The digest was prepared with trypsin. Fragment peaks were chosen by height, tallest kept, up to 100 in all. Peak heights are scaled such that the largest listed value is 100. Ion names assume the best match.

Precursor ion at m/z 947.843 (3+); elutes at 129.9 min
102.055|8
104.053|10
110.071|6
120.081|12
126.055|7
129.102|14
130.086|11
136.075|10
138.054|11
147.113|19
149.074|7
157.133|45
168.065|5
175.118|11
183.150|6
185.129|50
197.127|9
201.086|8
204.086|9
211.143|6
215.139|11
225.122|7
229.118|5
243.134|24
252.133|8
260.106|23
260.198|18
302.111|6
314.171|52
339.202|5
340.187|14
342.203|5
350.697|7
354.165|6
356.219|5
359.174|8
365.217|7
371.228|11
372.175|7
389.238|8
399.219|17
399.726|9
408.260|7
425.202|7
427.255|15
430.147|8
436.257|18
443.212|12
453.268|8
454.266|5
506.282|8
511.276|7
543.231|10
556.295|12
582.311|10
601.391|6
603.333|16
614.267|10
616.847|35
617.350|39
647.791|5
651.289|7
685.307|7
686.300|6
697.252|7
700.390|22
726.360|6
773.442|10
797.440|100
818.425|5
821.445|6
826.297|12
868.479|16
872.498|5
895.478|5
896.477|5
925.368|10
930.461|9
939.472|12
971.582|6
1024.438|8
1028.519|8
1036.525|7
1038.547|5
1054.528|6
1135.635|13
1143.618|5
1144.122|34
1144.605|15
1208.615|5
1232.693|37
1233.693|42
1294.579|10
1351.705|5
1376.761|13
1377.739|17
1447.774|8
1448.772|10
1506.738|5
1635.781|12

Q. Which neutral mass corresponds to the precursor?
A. Subtract 1.00728 from the m/z and multiply the result by 3: 2840.507 Da.

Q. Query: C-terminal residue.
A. It is arginine (R).

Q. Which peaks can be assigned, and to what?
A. 102.06 = Imm-E; 110.07 = Imm-H; 157.13 = a2; 175.12 = y1; 185.13 = b2; 252.13 = int PPG; 314.17 = b3; 339.20 = int PGLA; 340.19 = int LEP; 350.70 = y6++; 354.17 = int ELE-H2O; 356.22 = int LEL; 365.22 = int PPGL; 372.18 = int ELE; 399.22 = y7++; 427.26 = b4; 436.26 = int PPGLA; 453.27 = int LEPL; 506.28 = y4; 511.28 = y10-NH3++; 556.30 = b5; 582.31 = int PLELE; 603.33 = y5; 616.85 = y12++; 617.35 = y12++ M+1; 700.39 = y6; 797.44 = y7; 868.48 = y8; 895.48 = b8; 896.48 = b8 M+1; 1038.55 = y21++; 1135.64 = y11; 1143.62 = y23++; 1232.69 = y12; 1233.69 = y12 M+1; 1447.77 = y15; 1448.77 = y15 M+1

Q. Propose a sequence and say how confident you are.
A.
  ALELEPLELEGSLAGSPPGLAPPPPPHR - secure, 99%

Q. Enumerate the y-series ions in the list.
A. y1, y4, y5, y6, y7, y8, y11, y12, y15, y21 and y23.

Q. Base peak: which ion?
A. m/z 797.440, ion y7, the last 7 residues (PPPPPHR), charge 1+.